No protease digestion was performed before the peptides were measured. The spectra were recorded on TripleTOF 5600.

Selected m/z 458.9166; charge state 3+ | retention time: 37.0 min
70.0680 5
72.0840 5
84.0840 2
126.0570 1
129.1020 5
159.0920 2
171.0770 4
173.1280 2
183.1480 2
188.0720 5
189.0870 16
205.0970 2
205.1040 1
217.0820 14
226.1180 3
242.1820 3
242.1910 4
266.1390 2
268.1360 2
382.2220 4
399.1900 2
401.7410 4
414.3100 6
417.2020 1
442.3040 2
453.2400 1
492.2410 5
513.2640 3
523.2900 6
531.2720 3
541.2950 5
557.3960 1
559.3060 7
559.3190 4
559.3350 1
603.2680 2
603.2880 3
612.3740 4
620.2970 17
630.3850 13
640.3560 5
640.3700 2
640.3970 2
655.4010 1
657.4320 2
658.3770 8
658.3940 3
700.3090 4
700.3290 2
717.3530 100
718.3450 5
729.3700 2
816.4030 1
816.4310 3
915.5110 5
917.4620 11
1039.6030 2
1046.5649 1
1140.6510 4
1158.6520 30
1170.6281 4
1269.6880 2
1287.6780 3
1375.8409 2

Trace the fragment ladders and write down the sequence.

Charge 3+ and m/z 458.9166 put the neutral mass of the precursor at 1373.728 Da.

y-ion ladder, read starting at the C-terminus, from H2O plus a proton (19.018):
y1 205.0970: +186.0792 = W
y3 492.2410: +287.1440 = tentatively M + R, or T + W, order unknown
y4 620.2970: +128.0560 = Q
y5 717.3530: +97.0560 = P
y6 816.4310: +99.0780 = V
y7 917.4620: +101.0310 = T
y9 1158.6520: +241.1900 = tentatively K + L/I, order unknown
y10 1287.6780: +129.0260 = E
Delta mass, final y ion to intact peptide (MH+): 87.06 = S

b ladder from the N-terminus, baseline proton = 1.007:
b2 217.0820: +216.0747 = tentatively C + L/I, or D + T, or E + S, order unknown
b? 559.3060: +342.2240 = an unread stretch
b? 658.3770: +99.0710 = V
b? 1039.6030: +381.2260 = an unread stretch
b? 1170.6281: +131.0251 = M
Last b ion to MH+ minus water: 186.10 = W

Given the precursor mass, the b ion at 1039.6030 and the y ion at 492.2410 break bonds that are 156.10 apart: R

These singly charged ions give only part of the sequence: SE[241.1900]TVPQRMW.

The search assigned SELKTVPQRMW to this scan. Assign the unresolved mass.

LK weighs 241.179, for the gap of 241.1900.
The whole peptide comes to 1373.713 Da, against 1373.728 measured.

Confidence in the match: 99%
Assigned peaks: 717.35 y5 | 1158.65 y9 | 620.30 y4 | 189.09 a2 | 217.08 b2 | 630.39 a6 | 917.46 y7 | 658.38 b6 | 559.31 b5 | 523.29 y8(2+) | 492.24 y3 | 541.30 b5-H2O | 70.07 imm(P) | 1140.65 y9-H2O | 1170.63 b10 | 382.22 internal-PQR | 1287.68 y10 | 226.12 internal-PQ | 816.43 y6 | 513.26 internal-PQRM | 1039.60 b9 | 442.30 internal-LKTV | 1269.69 y10-H2O | 700.33 y5-NH3 | 640.37 b6-H2O | 159.09 imm(W) | 603.27 y4-NH3 | 205.10 y1 | 453.24 prec-NH3(3+)